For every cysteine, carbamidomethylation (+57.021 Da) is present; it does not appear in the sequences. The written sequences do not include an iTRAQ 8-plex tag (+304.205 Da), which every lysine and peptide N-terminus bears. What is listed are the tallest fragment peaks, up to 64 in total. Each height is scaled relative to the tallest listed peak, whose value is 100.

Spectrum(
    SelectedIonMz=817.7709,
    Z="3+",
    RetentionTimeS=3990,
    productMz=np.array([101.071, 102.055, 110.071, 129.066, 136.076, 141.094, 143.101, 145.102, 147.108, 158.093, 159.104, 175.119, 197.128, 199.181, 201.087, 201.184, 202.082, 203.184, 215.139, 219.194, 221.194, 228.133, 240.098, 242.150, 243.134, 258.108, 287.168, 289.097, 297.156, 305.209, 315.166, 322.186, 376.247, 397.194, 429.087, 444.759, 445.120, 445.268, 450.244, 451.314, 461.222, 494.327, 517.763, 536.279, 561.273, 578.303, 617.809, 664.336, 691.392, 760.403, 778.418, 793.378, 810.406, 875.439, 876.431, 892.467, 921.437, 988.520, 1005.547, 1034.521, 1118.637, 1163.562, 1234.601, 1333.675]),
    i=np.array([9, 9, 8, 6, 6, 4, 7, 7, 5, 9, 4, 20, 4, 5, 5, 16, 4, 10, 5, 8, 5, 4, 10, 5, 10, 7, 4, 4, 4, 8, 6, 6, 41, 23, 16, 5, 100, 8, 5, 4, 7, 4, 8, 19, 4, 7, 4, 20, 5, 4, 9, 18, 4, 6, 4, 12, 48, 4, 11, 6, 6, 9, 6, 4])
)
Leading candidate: ACQEQIEAVLLNSLQQFR
Probability: 99%
Close rivals: -
Elemental formula: C99[13C]7H175N30[15N]O33S | Calculated mass: 2450.2894 Da | Precursor mass error: +0.6 ppm | Backbone bonds with an ion: 17 of 17 | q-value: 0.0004 | From protein: G1/S-specific cyclin-D2 (Ccnd2, Q04827) | Neutral mass: 2450.291 Da
Fragment annotation:
- 175.119: y1
- 322.186: y2
- 450.244: y3
- 578.303: y4
- 691.392: y5
- 778.418: y6
- 892.467: y7
- 1005.547: y8
- 1118.637: y9
- 376.247: b1
- 536.279: b2
- 664.336: b3
- 793.378: b4
- 921.437: b5
- 1034.521: b6
- 1163.562: b7
- 1234.601: b8
- 1333.675: b9
- 158.093: y1-NH3
- 561.273: y4-NH3
- 760.403: y6-H2O
- 875.439: y7-NH3
- 988.520: y8-NH3
- 201.087: int(EA)
- 202.082: int(NS)
- 215.139: int(IE-CO)
- 228.133: int(LN)
- 240.098: int(QE-H2O)
- 242.150: int(QI)
- 243.134: int(IE)
- 258.108: int(QE)
- 289.097: int(CQ)
- 297.156: int(LNS-H2O)
- 315.166: int(LNS)
- 101.071: imm Q
- 102.055: imm E
- 305.209: cleaved tag
- 876.431: y7-NH3 13C

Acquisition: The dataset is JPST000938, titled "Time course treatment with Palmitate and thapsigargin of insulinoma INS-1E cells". Organism(s): Rattus rattus. Conditions of this sample: material: INS-1E insulinoma cells; strain: INS-1E. Protease for the digest: trypsin. Instrument used: LTQ Orbitrap Velos. Fragmentation used: HCD.